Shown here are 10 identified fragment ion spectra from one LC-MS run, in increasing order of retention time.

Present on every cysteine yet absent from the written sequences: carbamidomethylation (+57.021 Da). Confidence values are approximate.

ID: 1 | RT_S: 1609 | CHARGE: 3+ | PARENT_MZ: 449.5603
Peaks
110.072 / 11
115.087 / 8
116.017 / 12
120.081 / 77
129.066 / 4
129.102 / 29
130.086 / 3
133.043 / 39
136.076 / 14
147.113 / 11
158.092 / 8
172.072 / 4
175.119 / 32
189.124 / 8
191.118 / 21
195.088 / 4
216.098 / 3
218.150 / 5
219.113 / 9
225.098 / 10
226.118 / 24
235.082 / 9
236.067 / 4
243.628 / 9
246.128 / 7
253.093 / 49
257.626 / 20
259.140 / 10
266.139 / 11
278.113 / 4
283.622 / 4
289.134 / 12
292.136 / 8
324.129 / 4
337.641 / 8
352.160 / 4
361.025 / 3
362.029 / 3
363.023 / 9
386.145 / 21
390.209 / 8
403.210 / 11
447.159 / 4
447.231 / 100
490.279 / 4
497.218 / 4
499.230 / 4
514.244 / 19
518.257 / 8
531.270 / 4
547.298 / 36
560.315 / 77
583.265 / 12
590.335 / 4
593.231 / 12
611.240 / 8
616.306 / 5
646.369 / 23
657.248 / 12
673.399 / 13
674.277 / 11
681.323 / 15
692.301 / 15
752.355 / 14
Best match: KCPQCLIGNTR - confident, 99%
Assigned peaks:
ion	m/z
imm C(cam)	133.043
y(1)-NH3	158.092
y(1)	175.119
b(4)^2	257.626
y(2)-NH3	259.140
b(2)	289.134
b(5)^2	337.641
y(3)	390.209
y(4)	447.231
b(4)-NH3	497.218
internal PQCL	499.230
b(4)	514.244
y(5)	560.315
b(5)-NH3	657.248
y(6)	673.399
b(5)	674.277

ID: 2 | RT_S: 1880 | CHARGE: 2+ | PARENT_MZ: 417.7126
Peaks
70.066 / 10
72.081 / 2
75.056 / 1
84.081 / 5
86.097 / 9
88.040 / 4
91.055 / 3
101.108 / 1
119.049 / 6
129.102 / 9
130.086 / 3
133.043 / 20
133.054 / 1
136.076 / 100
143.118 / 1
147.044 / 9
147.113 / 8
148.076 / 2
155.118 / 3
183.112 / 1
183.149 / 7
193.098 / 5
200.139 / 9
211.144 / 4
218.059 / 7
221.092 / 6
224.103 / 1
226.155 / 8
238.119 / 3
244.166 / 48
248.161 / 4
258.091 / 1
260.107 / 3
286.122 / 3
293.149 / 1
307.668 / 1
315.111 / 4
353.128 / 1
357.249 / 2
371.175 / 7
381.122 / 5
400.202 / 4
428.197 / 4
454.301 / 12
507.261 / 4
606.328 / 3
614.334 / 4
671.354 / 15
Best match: YGCPLPK - confident, 99%
Assigned peaks:
ion	m/z
imm P	70.066
imm K-NH3	84.081
imm L/I	86.097
imm K	101.108
y(1)-H2O	129.102
y(1)-NH3	130.086
imm C(cam)	133.043
imm Y	136.076
y(1)	147.113
internal PL-CO	183.149
a(2)	193.098
internal PL	211.144
internal GC	218.059
b(2)	221.092
y(2)-H2O	226.155
y(2)	244.166
internal CP	258.091
y(5)^2	307.668
internal GCP	315.111
a(3)	353.128
y(3)	357.249
internal CPL	371.175
b(3)	381.122
internal GCPL	428.197
y(4)	454.301
y(5)	614.334
y(6)	671.354

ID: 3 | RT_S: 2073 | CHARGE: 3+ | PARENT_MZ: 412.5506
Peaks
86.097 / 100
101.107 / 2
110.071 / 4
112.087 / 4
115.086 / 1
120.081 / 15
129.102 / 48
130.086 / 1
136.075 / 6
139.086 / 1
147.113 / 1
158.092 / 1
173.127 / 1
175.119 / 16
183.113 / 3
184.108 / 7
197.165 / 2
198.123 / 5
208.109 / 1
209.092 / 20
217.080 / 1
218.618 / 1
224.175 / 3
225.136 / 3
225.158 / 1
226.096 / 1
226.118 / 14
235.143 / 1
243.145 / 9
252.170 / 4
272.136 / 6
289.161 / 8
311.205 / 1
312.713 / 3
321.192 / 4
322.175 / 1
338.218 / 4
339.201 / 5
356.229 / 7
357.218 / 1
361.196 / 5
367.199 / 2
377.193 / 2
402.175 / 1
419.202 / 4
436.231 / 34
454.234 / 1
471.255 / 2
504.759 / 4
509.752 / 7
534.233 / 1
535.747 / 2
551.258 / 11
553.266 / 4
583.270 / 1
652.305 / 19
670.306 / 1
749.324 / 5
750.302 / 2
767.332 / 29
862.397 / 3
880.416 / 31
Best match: INKLDTDFNR - confident, 99%
Assigned peaks:
ion	m/z
imm L/I	86.097
imm K	101.107
imm R-NH3	112.087
imm F	120.081
y(1)-NH3	158.092
y(1)	175.119
internal DT	217.080
y(3)^2	218.618
internal NK	243.145
y(2)-NH3	272.136
y(2)	289.161
b(3)-H2O	338.218
b(3)-NH3	339.201
b(3)	356.229
y(3)-NH3	419.202
y(3)	436.231
internal NKLD	471.255
y(8)^2	504.759
y(4)-NH3	534.233
y(4)	551.258
y(9)-NH3^2	553.266
y(5)	652.305
y(6)-H2O	749.324
y(6)-NH3	750.302
y(6)	767.332
y(7)-H2O	862.397
y(7)	880.416

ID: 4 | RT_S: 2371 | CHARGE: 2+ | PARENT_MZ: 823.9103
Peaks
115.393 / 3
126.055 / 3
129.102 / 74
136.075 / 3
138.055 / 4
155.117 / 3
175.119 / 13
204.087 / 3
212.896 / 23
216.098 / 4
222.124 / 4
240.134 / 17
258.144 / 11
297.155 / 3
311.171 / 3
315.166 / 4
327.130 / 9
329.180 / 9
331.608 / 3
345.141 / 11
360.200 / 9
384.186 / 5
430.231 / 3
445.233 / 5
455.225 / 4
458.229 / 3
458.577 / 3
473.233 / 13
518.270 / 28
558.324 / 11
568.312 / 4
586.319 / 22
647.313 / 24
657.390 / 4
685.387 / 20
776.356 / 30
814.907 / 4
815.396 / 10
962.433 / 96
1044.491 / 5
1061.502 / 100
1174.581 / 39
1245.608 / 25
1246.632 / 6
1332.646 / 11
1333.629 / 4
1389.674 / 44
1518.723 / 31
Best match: KEGSAIVWEEGTGQR - confident, 99%
Assigned peaks:
ion	m/z
y(1)	175.119
internal GSA	216.098
b(2)-H2O	240.134
b(2)	258.144
b(3)-H2O	297.155
b(3)	315.166
internal GSAI	329.180
internal EGSA	345.141
y(3)	360.200
b(4)-H2O	384.186
b(5)-H2O	455.225
b(5)	473.233
y(5)	518.270
a(6)	558.324
b(6)-H2O	568.312
b(6)	586.319
y(6)	647.313
a(7)	657.390
b(7)	685.387
y(7)	776.356
prec-H2O^2	814.907
prec-NH3^2	815.396
y(8)	962.433
y(9)-NH3	1044.491
y(9)	1061.502
y(10)	1174.581
y(11)	1245.608
y(12)	1332.646
y(13)	1389.674
y(14)	1518.723

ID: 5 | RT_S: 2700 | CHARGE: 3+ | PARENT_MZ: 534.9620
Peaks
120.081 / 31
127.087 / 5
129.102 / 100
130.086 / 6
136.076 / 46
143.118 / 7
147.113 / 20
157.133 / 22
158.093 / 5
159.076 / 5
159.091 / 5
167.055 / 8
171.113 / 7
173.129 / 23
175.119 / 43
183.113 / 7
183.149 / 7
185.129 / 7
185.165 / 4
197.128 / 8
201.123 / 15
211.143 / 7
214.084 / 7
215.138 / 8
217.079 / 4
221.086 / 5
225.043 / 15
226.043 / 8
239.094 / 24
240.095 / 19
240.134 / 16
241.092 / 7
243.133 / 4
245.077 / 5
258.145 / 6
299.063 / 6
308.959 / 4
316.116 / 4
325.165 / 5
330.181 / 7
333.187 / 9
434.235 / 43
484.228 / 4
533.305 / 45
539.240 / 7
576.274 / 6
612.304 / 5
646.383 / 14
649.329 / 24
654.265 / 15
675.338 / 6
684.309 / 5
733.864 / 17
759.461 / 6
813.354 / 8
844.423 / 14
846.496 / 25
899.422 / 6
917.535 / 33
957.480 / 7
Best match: IADEEKASLIVTGTR - confident, 99%
Assigned peaks:
ion	m/z
a(2)	157.133
y(1)-NH3	158.093
y(1)	175.119
b(2)	185.129
y(5)-H2O^2	258.145
y(3)	333.187
y(4)	434.235
y(5)	533.305
y(6)	646.383
y(7)	759.461
y(8)	846.496
y(9)	917.535
b(9)	957.480

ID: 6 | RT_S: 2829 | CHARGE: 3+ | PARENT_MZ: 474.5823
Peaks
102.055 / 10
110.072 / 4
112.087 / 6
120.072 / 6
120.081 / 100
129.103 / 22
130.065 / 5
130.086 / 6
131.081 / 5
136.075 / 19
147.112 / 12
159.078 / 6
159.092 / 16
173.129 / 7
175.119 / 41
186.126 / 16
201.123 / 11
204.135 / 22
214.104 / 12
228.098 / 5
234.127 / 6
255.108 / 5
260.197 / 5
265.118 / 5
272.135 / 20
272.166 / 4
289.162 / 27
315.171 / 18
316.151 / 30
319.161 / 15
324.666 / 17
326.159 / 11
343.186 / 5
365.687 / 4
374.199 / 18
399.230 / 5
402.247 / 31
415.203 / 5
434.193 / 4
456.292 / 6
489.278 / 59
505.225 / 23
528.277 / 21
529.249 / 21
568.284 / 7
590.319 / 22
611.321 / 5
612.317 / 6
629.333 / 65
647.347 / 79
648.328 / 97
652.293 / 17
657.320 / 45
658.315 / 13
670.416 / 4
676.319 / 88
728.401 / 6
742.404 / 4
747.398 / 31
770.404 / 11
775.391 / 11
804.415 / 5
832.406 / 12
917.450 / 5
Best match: WREGFVGTSLNR - confident, 99%
Assigned peaks:
ion	m/z
imm E	102.055
imm R-NH3	112.087
imm F	120.081
internal GT-CO	131.081
internal GT	159.078
imm W	159.092
internal SL-CO	173.129
y(1)	175.119
internal SL	201.123
y(2)-NH3	272.135
y(2)	289.162
y(6)-H2O^2	315.171
b(2)-NH3	326.159
b(2)	343.186
y(3)	402.247
y(4)	489.278
b(4)	529.249
y(5)	590.319
y(6)-H2O	629.333
y(6)	647.347
a(5)	648.328
b(5)-H2O	658.315
b(5)	676.319
y(7)-H2O	728.401
a(6)	747.398
b(6)	775.391
a(7)	804.415
b(7)	832.406
Probable second peptide in the scan: RIEEELFADDGK (3+, m/z 474.57): y(1) 147.112, y(2) 204.135, y(3) 319.161, y(5) 505.225, b(4) 528.277, y(6) 652.293, b(5) 657.320, b(6) 770.404

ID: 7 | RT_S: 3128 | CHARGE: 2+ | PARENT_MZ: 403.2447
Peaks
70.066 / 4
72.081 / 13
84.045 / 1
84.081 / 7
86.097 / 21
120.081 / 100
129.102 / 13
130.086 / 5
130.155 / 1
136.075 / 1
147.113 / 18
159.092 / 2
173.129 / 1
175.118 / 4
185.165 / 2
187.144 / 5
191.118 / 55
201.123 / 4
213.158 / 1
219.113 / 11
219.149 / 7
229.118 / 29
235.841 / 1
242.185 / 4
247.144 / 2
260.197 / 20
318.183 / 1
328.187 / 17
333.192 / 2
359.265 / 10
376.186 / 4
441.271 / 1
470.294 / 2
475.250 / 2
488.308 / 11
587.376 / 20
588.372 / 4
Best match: AFVEVLK - probable, 95%
Assigned peaks:
ion	m/z
imm V	72.081
imm E-H2O	84.045
imm K-NH3	84.081
imm L/I	86.097
imm F	120.081
y(1)-H2O	129.102
y(1)-NH3	130.086
y(1)	147.113
internal VL-CO	185.165
a(2)	191.118
internal VE-CO	201.123
internal VL	213.158
b(2)	219.113
internal FV-CO	219.149
internal VE	229.118
y(2)-H2O	242.185
internal FV	247.144
y(2)	260.197
b(3)	318.183
internal VEV	328.187
y(3)	359.265
internal FVE	376.186
internal VEVL	441.271
y(4)-H2O	470.294
y(4)	488.308
y(5)	587.376

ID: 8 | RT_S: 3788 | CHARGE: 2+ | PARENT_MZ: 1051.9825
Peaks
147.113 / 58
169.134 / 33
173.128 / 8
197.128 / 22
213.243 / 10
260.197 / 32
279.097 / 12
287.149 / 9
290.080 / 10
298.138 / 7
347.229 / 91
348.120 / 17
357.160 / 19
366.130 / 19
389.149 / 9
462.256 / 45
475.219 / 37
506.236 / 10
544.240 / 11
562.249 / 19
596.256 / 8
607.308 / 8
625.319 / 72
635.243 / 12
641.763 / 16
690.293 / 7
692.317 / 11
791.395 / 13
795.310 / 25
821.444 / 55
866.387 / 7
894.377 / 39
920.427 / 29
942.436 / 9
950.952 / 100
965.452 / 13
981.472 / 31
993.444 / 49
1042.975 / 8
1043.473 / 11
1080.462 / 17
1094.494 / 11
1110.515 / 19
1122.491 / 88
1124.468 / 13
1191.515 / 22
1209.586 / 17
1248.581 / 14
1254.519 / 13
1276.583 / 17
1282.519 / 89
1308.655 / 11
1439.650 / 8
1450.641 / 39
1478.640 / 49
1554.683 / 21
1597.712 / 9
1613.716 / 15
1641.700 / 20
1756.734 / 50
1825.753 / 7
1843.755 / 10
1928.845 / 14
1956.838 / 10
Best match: SDFRCEVVECPVYDSLK - confident, 99%
Assigned peaks:
ion	m/z
y(1)	147.113
internal PV-CO	169.134
internal PV	197.128
y(2)	260.197
internal YD	279.097
internal CE	290.080
y(3)	347.229
internal YDS-H2O	348.120
internal CPV	357.160
internal YDS	366.130
internal CEV	389.149
y(4)	462.256
internal PVYD	475.219
b(4)	506.236
internal PVYDS	562.249
y(5)-H2O	607.308
y(5)	625.319
b(10)^2	641.763
b(11)^2	690.293
b(6)	795.310
y(7)	821.444
a(7)	866.387
b(7)	894.377
y(15)-NH3^2	942.436
y(15)^2	950.952
a(8)	965.452
y(8)	981.472
b(8)	993.444
prec-H2O^2	1042.975
prec-NH3^2	1043.473
a(9)	1094.494
y(9)	1110.515
b(9)	1122.491
y(10)	1209.586
a(10)	1254.519
b(10)	1282.519
y(11)	1308.655
a(12)	1450.641
b(12)	1478.640
y(13)	1597.712
a(13)	1613.716
b(13)	1641.700
b(14)	1756.734
b(15)-H2O	1825.753
b(15)	1843.755
a(16)	1928.845
b(16)	1956.838

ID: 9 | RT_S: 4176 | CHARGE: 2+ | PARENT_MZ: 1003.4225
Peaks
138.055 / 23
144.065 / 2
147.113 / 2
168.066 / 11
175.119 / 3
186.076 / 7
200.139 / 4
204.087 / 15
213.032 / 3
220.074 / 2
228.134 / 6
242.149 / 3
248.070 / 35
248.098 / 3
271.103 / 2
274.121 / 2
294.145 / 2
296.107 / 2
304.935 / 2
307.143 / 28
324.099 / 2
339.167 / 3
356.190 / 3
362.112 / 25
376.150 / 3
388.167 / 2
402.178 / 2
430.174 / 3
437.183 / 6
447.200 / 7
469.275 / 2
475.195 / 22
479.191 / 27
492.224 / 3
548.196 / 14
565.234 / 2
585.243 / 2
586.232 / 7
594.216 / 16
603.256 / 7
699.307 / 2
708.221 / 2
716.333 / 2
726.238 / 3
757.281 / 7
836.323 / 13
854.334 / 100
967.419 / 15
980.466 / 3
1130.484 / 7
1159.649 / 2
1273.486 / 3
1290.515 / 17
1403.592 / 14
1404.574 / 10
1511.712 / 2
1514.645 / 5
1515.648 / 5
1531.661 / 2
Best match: SCNLQICYLPYDGDCK - confident, 99%
Assigned peaks:
ion	m/z
y(1)	147.113
internal NL-CO	200.139
a(2)	220.074
internal NL	228.134
internal LQ	242.149
b(2)	248.070
internal IC	274.121
internal CY-CO	296.107
y(2)	307.143
internal CY	324.099
internal NLQ	356.190
b(3)	362.112
internal PYD	376.150
internal CNL	388.167
internal QIC	402.178
internal ICY	437.183
a(4)	447.200
internal NLQI	469.275
b(4)	475.195
y(4)	479.191
internal PYDGD	548.196
b(5)-H2O	585.243
b(5)-NH3	586.232
y(5)	594.216
b(5)	603.256
b(6)-NH3	699.307
b(6)	716.333
y(6)	757.281
y(7)-H2O	836.323
y(7)	854.334
y(8)	967.419
y(9)	1130.484
y(10)-NH3	1273.486
y(10)	1290.515
y(11)	1403.592
y(12)	1531.661

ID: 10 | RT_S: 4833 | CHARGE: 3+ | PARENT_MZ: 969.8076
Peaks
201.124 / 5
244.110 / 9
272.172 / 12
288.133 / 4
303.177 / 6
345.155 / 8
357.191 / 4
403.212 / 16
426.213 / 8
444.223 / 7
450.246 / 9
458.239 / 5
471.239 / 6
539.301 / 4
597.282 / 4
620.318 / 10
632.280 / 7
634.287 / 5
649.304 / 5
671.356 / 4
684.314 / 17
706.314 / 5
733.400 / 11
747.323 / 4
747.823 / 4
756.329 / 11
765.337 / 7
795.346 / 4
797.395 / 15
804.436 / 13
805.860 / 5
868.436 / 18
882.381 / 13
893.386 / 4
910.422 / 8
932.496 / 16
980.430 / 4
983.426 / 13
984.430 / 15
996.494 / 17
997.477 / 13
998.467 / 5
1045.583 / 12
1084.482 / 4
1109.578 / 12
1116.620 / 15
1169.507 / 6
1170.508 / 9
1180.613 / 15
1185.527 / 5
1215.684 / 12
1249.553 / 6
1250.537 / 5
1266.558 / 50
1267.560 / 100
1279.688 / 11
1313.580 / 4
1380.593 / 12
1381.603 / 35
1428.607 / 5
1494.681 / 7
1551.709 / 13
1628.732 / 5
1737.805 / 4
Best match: QRNSYGGFSSTQDTVVALQALSM[+15.9949]FGAR - confident, 99%
Assigned peaks:
ion	m/z
y(3)	303.177
b(6)-NH3^2	345.155
y(4)	450.246
y(5)	597.282
y(6)-CH4SO	620.318
b(5)-NH3	632.280
b(5)	649.304
y(6)	684.314
y(7)-CH4SO	733.400
b(14)-H2O^2	756.329
b(14)^2	765.337
y(7)	797.395
y(8)-CH4SO	804.436
b(15)-H2O^2	805.860
y(8)	868.436
b(8)-NH3	893.386
b(8)	910.422
y(9)-CH4SO	932.496
b(9)-NH3	980.430
y(9)	996.494
y(10)-CH4SO	1045.583
b(10)	1084.482
y(10)	1109.578
y(11)-CH4SO	1116.620
y(11)	1180.613
b(11)	1185.527
y(12)-CH4SO	1215.684
y(12)	1279.688
b(12)	1313.580
b(13)	1428.607
b(15)	1628.732
Probable second peptide in the scan: VTWGLNPWTSYNDMPR (2+, m/z 968.95): b(2) 201.124, y(2) 272.172, y(3) 403.212, b(4) 444.223, b(6) 671.356, y(6) 795.346, y(7) 882.381, y(8) 983.426, y(9) 1169.507, y(10) 1266.558, y(11) 1380.593

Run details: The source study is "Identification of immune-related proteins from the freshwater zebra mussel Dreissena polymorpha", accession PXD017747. Taxonomy: Dreissena polymorpha. The enzyme used for digestion was trypsin. Mass spectrometer used: Q Exactive HF.